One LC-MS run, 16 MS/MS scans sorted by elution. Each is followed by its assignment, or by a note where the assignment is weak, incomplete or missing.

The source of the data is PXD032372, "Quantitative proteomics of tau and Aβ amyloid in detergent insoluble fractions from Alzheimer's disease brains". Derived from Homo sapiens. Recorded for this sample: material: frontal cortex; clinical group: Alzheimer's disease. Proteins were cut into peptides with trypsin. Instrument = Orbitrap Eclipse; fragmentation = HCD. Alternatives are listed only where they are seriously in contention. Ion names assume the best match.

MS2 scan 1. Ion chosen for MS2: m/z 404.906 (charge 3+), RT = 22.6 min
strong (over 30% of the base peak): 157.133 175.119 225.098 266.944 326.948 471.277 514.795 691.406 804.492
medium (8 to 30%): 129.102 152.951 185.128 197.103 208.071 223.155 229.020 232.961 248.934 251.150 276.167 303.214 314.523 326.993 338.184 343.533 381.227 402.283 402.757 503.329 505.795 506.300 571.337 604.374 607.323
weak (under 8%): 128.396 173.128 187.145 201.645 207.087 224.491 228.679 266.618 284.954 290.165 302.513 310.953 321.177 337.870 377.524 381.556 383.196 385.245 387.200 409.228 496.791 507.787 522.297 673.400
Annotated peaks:
y1 +R	175.119
y2 +K	303.214
y3 +V	402.283
y3^2	201.645
y4 +T	503.329
y5 +T	604.374
y6 +S	691.406
y7 +L	804.492
y7^2	402.757
y8^2 +H	471.277
y8^3	314.523
y9^2 +S	514.795
y9^3	343.533
y10^2 +L	571.337
y10^3	381.227
b2 +AL	185.128
b5 +SHL	522.297
y6-18	673.400
y9-18^2	505.795
a2	157.133
int(SH-28)	197.103
int(SH-18)	207.087
int(HL-28)	223.155
int(SH)	225.098
int(HL)	251.150
int(LSH)	338.184
ID: ALSHLSTTVKR
Estimated confidence: 99%
Elemental formula: C52H93N17O16
Organism: Homo sapiens

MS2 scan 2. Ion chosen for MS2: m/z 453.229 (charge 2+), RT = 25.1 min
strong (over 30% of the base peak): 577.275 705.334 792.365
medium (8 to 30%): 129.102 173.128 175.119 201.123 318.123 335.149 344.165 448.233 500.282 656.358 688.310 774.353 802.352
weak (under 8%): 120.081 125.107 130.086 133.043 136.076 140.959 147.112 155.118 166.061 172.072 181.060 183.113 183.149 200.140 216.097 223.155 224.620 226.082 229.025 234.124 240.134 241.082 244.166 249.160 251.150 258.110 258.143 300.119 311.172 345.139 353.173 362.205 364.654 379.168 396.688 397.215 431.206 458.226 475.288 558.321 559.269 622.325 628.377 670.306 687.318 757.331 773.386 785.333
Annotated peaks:
y1 +R	175.119
y2 +C[Carbamidomethyl]	335.149
y3 +I	448.233
y4 +E	577.275
y5 +Q	705.334
y5^2	353.173
y6 +S	792.365
y6^2	396.688
b2 +LS	201.123
b4 +QE	458.226
y2-17	318.123
y3-17	431.206
y4-18	559.269
y5-18	687.318
y5-17	688.310
y5-18^2	344.165
y6-18	774.353
b2-18	183.113
b3-18	311.172
a2	173.128
int(SQ)	216.097
int(QE)	258.110
int(SQE)	345.139
Imm-C(cam)	133.043
ID: LSQEIC[Carbamidomethyl]R
Estimated confidence: 99%
Elemental formula: C36H64N12O13S
Organism: Homo sapiens

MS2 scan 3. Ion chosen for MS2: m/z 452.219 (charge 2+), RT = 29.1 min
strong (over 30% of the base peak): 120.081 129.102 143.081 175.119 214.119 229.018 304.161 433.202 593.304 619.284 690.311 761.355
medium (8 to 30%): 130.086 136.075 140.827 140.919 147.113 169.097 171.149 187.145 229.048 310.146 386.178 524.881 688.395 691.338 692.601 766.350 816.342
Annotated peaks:
y1 +R	175.119
y2 +E	304.161
y3 +E	433.202
y4 +W	619.284
y4^2	310.146
y5 +A	690.311
y6 +A	761.355
b2 +AA	143.081
b3 +A	214.119
ID: AAAAWEER
Estimated confidence: 99%
Elemental formula: C39H58N12O13
Organism: Homo sapiens

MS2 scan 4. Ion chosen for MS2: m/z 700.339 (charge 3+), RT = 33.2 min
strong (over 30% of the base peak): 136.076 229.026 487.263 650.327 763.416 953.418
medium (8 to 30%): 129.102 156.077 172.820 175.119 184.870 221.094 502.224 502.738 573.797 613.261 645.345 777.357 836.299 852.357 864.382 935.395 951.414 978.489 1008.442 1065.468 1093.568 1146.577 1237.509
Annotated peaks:
y1 +R	175.119
y4 +PQS	487.263
y5 +Y	650.327
y6 +L	763.416
y8 +SQ	978.489
y10 +PA	1146.577
y10^2	573.797
b10	852.357
b11 +T	953.418
b11-18	935.395
Imm-Y	136.076
ID: KSGSSSSSSGTPASQLYPQSR
Estimated confidence: 90%
Elemental formula: C85H139N27O35
Organism: Homo sapiens

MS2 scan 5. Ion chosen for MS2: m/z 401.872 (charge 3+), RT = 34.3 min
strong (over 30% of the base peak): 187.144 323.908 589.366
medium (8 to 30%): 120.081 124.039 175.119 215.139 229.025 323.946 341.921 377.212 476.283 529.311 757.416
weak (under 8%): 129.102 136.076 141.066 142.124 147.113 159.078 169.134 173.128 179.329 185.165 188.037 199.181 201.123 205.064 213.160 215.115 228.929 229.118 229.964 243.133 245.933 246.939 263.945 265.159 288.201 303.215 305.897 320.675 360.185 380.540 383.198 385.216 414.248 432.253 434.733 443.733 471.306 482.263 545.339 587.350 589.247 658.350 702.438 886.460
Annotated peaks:
y1 +R	175.119
y2 +K	303.215
y3 +E	432.253
y4 +P	529.311
y4^2	265.159
y5 +E	658.350
y6 +V	757.416
y7 +E	886.460
y7^2	443.733
b2 +GM[Oxidation]	205.064
y3-18	414.248
y5-18^2	320.675
y7-18^2	434.733
b2-64	141.066
b5-64	482.263
precursor-64^3	380.540
ID: GM[Oxidation]IEVEPEKR
Estimated confidence: 90%
Elemental formula: C50H86N14O18S
Organism: Homo sapiens

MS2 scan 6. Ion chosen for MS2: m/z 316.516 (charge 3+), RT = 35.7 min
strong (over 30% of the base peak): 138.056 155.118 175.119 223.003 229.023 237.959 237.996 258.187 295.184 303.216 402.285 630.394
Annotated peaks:
y1 +R	175.119
y2 +K	303.216
y3 +V	402.285
y4^2 +I	258.187
y5 +D	630.394
precursor-64^3	295.184
ID: AM[Oxidation]VDIVKR
Estimated confidence: 99%
Elemental formula: C40H74N12O12S
Organism: Homo sapiens

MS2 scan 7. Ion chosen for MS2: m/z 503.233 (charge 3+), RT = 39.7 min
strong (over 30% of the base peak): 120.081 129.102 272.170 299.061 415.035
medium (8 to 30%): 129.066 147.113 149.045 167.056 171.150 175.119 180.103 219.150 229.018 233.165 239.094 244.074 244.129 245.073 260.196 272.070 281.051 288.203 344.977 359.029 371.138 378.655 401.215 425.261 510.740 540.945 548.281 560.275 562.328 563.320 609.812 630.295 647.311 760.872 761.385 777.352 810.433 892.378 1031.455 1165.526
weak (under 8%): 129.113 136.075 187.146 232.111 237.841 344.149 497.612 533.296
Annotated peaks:
y1 +R	175.119
y2 +P	272.170
y3 +E	401.215
y4 +F	548.281
y6 +ND	777.352
y7 +D	892.378
y8^2 +K	510.740
y9^2 +V	560.275
y10^2 +V	609.812
b2-18	272.070
b3-18	371.138
Imm-F	120.081
Imm-R	129.113
ID: EC[Carbamidomethyl]VVKDNDFEPR
Estimated confidence: 99%
Elemental formula: C63H98N18O23S
Organism: Homo sapiens

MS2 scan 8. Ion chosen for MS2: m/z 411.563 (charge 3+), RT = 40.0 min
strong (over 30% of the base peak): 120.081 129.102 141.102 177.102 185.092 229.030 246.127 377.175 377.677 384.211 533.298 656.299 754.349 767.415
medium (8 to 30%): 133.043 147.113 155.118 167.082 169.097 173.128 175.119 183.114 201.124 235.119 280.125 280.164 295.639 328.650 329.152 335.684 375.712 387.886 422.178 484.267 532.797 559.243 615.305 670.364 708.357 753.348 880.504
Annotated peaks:
y1 +R	175.119
y5	533.298
y6 +H	670.364
y6^2	335.684
y7 +P	767.415
y7^2	384.211
y8 +L	880.504
y9^2 +S	484.267
y10^2 +P	532.797
y11^3 +P	387.886
b2 +AP	169.097
a2	141.102
ID: APPSLPHSASLR
Estimated confidence: 99%
Elemental formula: C54H89N17O16
Organism: Homo sapiens

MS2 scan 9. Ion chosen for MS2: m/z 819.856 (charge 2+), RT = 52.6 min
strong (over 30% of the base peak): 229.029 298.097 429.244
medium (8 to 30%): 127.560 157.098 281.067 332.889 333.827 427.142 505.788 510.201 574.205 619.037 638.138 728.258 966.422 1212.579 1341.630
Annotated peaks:
y5	429.244
y9	966.422
y11 +FV	1212.579
y12 +E	1341.630
b2 +C[Carbamidomethyl]H	298.097
b3 +E	427.142
b4 +F	574.205
ID: C[Carbamidomethyl]HEFVTFEC[Carbamidomethyl]PGAGK
Estimated confidence: 90%
Elemental formula: C71H103N19O22S2
Organism: Homo sapiens

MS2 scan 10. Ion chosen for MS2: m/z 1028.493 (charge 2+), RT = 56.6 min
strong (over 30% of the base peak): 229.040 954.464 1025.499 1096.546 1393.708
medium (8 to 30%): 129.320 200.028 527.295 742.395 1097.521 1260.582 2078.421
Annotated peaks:
y5	527.295
y8 +GSA	742.395
y10 +PD	954.464
y11 +A	1025.499
y12 +A	1096.546
y15 +PSL	1393.708
ID: LSGSC[Carbamidomethyl]SAPSLAAPDGSAPSAPR
Estimated confidence: 90%
Elemental formula: C84H138N26O32S
Organism: Homo sapiens

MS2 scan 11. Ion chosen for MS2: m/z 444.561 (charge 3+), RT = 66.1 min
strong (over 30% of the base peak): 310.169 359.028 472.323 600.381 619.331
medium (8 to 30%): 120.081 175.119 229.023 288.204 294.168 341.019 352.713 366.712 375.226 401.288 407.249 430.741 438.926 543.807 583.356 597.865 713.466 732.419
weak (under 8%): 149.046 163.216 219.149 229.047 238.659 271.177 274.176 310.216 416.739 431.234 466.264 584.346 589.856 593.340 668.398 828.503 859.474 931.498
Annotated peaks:
y1 +R	175.119
y5	619.331
y5^2	310.169
y6 +L	732.419
y6^2	366.712
a3	310.216
ID: [Gln->pyro-Glu]-QLLM[Oxidation]DLDVVMR
Estimated confidence: 65%

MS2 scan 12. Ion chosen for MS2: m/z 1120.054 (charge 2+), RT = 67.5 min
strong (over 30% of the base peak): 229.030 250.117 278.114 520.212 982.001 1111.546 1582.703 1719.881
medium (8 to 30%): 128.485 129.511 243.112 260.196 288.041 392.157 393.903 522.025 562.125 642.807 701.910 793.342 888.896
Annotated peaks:
y2 +IK	260.196
y15	1719.881
b2 +NY	278.114
b3 +N	392.157
b4 +Q	520.212
b13	1582.703
a2	250.117
precursor-17^2	1111.546
ID: NYNQPSEVTDRYDLGQVIK
Estimated confidence: 90%
Elemental formula: C97H151N27O34
Organism: Homo sapiens

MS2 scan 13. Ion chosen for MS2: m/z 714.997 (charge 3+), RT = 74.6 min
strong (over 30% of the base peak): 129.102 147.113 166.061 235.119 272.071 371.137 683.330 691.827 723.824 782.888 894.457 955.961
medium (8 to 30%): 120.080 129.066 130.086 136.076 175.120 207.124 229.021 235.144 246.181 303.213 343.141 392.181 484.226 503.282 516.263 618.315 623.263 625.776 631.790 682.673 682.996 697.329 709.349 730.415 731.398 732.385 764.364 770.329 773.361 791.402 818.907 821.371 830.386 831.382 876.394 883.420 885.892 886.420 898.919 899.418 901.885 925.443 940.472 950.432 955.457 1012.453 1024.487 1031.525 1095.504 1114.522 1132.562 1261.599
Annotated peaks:
y1 +R	175.120
y2 +K	303.213
y10^2	631.790
y12^2 +PS	723.824
y13^2 +V	773.361
y14^2 +N	830.386
b2 +[Gln->pyro-Glu]-QC[Carbamidomethyl]	272.071
b3 +V	371.137
b4 +I	484.226
b6 +NV	697.329
y10-17^2	623.263
y12-64^2	691.827
y13-18^2	764.364
y14-18^2	821.371
a3	343.141
ID: [Gln->pyro-Glu]-QC[Carbamidomethyl]VINVPSLC[Carbamidomethyl]GM[Oxidation]DHTEKR
Estimated confidence: 90%
Elemental formula: C87H143N27O30S3
Organism: Homo sapiens

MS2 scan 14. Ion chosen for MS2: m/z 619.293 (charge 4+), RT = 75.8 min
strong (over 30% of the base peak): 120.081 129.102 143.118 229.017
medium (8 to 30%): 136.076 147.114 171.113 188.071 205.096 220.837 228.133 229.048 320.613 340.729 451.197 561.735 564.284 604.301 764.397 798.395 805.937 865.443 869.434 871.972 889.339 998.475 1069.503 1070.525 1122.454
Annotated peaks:
y1 +K	147.114
y4 +FFY	604.301
y6 +GH	798.395
y7 +A	869.434
y8 +E	998.475
y9 +A	1069.503
b2 +GI	171.113
b3 +G	228.133
y1-18	129.102
a2	143.118
Imm-F	120.081
Imm-Y	136.076
ID: GIGGMKPSM[Oxidation]SDTNLAEAGHFFYK
Estimated confidence: 50%
Competing matches: GIGGM[Oxidation]KPSMSDTNLAEAGHFFYK (confidence 40%)
The fragments leave the site open.
Organism: Homo sapiens

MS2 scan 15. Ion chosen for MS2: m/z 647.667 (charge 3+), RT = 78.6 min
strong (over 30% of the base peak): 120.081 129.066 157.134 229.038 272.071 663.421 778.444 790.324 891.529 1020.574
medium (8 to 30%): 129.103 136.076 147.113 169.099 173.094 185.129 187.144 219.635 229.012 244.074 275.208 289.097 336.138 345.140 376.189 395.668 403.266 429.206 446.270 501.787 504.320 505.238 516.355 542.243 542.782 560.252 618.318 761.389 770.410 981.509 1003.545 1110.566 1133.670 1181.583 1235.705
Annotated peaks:
y1 +K	147.113
y2 +K	275.208
y3 +Q	403.266
y4 +L	516.355
y5 +F	663.421
y6 +D	778.444
y7 +I	891.529
y7^2	446.270
y8 +E	1020.574
y9 +I	1133.670
y13^2	770.410
b2 +QC[Carbamidomethyl]	289.097
b5 +IGT	560.252
y1-18	129.103
y8-17	1003.545
y8-18^2	501.787
b2-17	272.071
b5-18	542.243
b7-18	790.324
int(IDF)	376.189
Imm-F	120.081
ID: QC[Carbamidomethyl]IGTM[Oxidation]TIEIDFLQKK
Estimated confidence: 99%
Elemental formula: C84H141N21O27S2
Organism: Homo sapiens

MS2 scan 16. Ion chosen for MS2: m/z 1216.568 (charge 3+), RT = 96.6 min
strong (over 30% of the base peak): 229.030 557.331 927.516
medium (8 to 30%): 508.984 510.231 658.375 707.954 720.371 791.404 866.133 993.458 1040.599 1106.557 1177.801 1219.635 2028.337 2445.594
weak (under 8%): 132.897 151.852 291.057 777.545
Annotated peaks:
y5	557.331
y6 +T	658.375
y9 +PAT	927.516
y10 +L	1040.599
b5	510.231
b7 +PL	720.371
b8 +A	791.404
b10 +SD	993.458
b11 +I	1106.557
b12 +L	1219.635
ID: GHDLSPLASDILTNTSGSM[Oxidation]DEGDDYLPATTPALEK
Estimated confidence: 90%
Elemental formula: C154H243N39O61S
Organism: Homo sapiens